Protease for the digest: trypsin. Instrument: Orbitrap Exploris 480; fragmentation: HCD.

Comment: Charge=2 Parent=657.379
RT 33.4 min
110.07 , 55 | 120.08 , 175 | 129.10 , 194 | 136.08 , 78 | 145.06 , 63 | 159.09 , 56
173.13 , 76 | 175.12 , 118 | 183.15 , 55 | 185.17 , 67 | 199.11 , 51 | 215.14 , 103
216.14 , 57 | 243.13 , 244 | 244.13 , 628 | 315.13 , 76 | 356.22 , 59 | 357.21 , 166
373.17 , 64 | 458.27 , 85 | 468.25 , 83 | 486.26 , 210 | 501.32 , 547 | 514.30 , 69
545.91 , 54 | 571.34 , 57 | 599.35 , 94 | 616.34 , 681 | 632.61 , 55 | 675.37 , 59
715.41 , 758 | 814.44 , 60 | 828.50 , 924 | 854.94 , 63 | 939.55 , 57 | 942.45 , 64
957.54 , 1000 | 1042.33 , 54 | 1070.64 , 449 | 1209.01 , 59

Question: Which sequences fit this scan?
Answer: SGVLELVDAGVVR
Conf.: 0.99

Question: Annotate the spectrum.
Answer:
b2: 145.06
y1: 175.12
int LE-CO: 215.14
a3: 216.14
int LE: 243.13
b3: 244.13
int LEL: 356.22
b4: 357.21
a5: 458.27
b5-H2O: 468.25
b5: 486.26
y5: 501.32
b6: 599.35
y6: 616.34
y7: 715.41
y8: 828.50
y9: 957.54
y10: 1070.64

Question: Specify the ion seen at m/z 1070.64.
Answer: The ion y10 gives the peak at m/z 1070.64; it corresponds to the last 10 residues (LELVDAGVVR), charge 1+.

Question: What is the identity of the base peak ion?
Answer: At m/z 957.54 the ion is y9, which denotes the last 9 residues (ELVDAGVVR), charge 1+.

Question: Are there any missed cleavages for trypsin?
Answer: Zero missed sites.

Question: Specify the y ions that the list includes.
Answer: y1, y5, y6, y7, y8, y9 and y10.